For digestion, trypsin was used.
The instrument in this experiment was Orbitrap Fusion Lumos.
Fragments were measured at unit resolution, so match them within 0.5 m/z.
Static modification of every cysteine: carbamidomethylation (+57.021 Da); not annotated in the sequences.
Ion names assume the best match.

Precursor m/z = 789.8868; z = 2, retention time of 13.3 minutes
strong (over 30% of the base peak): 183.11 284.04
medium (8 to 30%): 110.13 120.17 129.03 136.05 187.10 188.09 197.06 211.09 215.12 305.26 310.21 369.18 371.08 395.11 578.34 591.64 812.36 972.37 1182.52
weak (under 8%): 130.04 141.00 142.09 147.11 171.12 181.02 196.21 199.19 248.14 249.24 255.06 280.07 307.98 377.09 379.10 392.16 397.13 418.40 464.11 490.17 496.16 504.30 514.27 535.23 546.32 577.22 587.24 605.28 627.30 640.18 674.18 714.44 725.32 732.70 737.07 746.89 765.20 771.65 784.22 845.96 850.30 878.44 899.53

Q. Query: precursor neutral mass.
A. Using (m/z − 1.00728) × 2, the mass is 1577.759 Da.

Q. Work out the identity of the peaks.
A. 147.11 (y1), 248.14 (y2), 305.26 (y3), 578.34 (y5), 725.32 (y6), 812.36 (y7), 972.37 (y8), 1182.52 (y10), 591.64 (y10^2), 187.10 (b2), 284.04 (b3), 397.13 (b4), 129.03 (y1-H2O), 379.10 (b4-H2O), 369.18 (a4), 120.17 (imm F)

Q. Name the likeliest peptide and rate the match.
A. ADPIPICSFCLGTK (confident, 99%)

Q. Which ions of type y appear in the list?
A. y1, y2, y3, y5, y6, y7, y8 and y10.

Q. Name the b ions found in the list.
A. b2, b3 and b4.